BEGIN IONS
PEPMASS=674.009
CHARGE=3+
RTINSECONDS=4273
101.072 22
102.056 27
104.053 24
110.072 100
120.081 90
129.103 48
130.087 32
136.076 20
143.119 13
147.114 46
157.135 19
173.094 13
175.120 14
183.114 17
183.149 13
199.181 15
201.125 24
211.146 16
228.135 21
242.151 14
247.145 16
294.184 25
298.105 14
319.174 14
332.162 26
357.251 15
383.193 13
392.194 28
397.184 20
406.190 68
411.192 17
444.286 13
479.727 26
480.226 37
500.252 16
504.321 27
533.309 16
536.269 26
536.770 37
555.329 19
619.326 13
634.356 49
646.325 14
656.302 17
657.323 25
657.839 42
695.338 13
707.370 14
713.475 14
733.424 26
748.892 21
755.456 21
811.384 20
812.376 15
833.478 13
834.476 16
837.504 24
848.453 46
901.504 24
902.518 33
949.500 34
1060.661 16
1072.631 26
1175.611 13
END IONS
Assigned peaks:
mz,ion
634.356,y6
848.453,y8
949.500,y9
102.056,Imm-E
733.424,y7
104.053,Imm-M
101.072,a1
411.192,b4-NH3
533.309,y5
175.120,y1
319.174,y3
695.338,b7-H2O
Proposed peptides:
  QAEVGDILNMTDVTTLGSR, 90%
Theoretical neutral mass: 2018.9943 Da; Matched intensity: 19%; From protein: Large ribosomal subunit protein bL21m (MRPL49, P40858); Protein positions: 82-100; Organism: Saccharomyces cerevisiae; Residues whose order the peaks leave open: Q1-M10, T15-L16, G17-S18

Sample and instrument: Taxonomy: Saccharomyces cerevisiae. The study screens AMPylated (and phosphorylated) proteins in yeast mitochondria from wild-type cells and cells lacking the SelO-family AMPylase Fmp40. Percoll-purified mitochondria from both strains were analysed label-free, alongside Trx3-myc pull-downs from both backgrounds. A role for Atp16 serine 29 modification in ATP synthase coupling was then tested with point mutants. Digestion protease: trypsin. MS2 fragmentation method: HCD.